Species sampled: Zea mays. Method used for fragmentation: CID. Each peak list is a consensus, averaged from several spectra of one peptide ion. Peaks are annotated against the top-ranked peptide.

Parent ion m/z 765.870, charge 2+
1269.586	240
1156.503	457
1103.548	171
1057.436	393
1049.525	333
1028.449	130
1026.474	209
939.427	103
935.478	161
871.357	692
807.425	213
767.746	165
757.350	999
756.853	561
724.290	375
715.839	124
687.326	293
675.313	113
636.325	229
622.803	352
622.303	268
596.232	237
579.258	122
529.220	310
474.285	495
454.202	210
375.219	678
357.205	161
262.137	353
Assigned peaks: y2 262.14 | y3 375.22 | y4 474.29 | y6 807.43 | y7 935.48 | y8 1049.53 | y10²⁺ 622.30 | b6 596.23 | b7 724.29 | b8 871.36 | b9 1057.44 | b9²⁺ 529.22 | b10 1156.50 | b11 1269.59 | y3-H2O 357.21 | p-H2O²⁺ 756.85 | p-NH3²⁺ 757.35 | y10²⁺ M+1 622.80
Best candidate: TGEGHNQFWVLDK
Match probability: 0.99
Modified residues: none
Molecular formula: C69H99N19O21
Explained intensity: 80%
Residues the ladder does not order: T1-E3, G4-H5, D12-K13